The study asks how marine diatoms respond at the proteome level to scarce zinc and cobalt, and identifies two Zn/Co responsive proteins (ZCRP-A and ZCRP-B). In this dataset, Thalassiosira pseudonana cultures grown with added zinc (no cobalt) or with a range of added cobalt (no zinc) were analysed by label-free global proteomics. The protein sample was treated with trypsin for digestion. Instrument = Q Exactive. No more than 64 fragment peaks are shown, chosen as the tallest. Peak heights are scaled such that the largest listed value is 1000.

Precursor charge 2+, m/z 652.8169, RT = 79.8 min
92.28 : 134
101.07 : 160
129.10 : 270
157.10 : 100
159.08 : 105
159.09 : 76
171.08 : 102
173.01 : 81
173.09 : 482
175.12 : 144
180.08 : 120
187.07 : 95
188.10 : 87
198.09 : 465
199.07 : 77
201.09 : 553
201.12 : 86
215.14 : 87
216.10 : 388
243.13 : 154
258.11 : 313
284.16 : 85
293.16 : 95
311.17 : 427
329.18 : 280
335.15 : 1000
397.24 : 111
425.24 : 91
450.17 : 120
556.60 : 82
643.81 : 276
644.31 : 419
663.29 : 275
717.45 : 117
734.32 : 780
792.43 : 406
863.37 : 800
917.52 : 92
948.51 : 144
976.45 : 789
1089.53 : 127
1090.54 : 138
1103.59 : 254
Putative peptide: QSIIEANVDC(+57.02)R (99%)
Molecular formula: C52H89N17O20S; Error: +0.2 ppm; Cleavages seen: 8 of 10; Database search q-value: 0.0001; Source protein: Small ribosomal subunit protein eS1 (RS3A, B8CET5); Residues: 118-128; Precursor neutral mass: 1303.619 Da; Residues the ladder does not order: Q1-S2, N7-V8
Fragment assignments: 101.07 = a1 | 173.09 = internal EA-CO | 175.12 = y1 | 188.10 = a2 | 198.09 = b2-H2O | 199.07 = b2-NH3 | 201.09 = internal EA | 201.12 = internal SI | 215.14 = internal IE-CO | 216.10 = b2 | 243.13 = internal IE | 311.17 = b3-H2O | 329.18 = b3 | 335.15 = y2 | 425.24 = b4-NH3 | 450.17 = y3 | 643.81 = parent-H2O^2 | 644.31 = parent-H2O^2+i | 663.29 = y5 | 734.32 = y6 | 863.37 = y7 | 976.45 = y8 | 1089.53 = y9 | 1090.54 = y9+i